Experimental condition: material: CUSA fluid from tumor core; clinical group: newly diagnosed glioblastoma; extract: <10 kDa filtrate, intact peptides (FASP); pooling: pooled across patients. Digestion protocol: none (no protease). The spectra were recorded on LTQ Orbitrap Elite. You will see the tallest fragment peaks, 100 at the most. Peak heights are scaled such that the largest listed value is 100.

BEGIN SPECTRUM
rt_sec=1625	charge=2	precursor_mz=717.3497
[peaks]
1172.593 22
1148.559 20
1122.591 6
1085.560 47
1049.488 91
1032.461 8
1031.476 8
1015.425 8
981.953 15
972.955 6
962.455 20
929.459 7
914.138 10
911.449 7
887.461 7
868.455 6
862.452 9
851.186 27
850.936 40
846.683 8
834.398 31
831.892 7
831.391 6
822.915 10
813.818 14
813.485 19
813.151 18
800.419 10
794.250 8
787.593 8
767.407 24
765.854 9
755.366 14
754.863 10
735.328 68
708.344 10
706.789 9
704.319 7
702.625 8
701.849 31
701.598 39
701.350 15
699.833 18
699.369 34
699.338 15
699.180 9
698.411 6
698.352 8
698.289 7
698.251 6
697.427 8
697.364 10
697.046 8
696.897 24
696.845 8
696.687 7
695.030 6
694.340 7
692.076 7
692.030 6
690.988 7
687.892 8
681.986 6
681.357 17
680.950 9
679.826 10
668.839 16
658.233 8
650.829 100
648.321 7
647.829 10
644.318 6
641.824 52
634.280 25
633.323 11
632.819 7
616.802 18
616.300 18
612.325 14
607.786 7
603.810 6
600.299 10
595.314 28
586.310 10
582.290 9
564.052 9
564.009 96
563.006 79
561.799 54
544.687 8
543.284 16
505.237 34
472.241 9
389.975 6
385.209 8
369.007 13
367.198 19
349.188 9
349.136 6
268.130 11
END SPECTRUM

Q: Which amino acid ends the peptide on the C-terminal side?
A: Aspartate, symbol D.

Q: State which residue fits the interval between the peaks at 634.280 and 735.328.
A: gap=101.048; residue=threonine (T); residue mass=101.048

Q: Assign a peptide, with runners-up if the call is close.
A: SPTVSQVTERSQD
Probability: 99%

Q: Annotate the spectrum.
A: 650.83 = b12²⁺ | 1049.49 = y9 | 735.33 = y6 | 641.82 = b12-H2O²⁺ | 1085.56 = b10 | 505.24 = y4 | 699.37 = b7 | 834.40 = y7 | 634.28 = y5 | 1172.59 = b11 | 962.46 = y8 | 1148.56 = y10 | 367.20 = b4-H2O | 616.80 = y11-H2O²⁺ M+1 | 616.30 = y11-H2O²⁺ | 681.36 = b7-H2O | 543.28 = b10²⁺ | 268.13 = b3-H2O | 708.34 = precursor-H2O²⁺ | 600.30 = b6 | 800.42 = b8 | 472.24 = b5 | 582.29 = b6-H2O | 385.21 = b4 | 1031.48 = y9-H2O | 1032.46 = y9-NH3 | 929.46 = b9 | 911.45 = b9-H2O | 349.14 = y3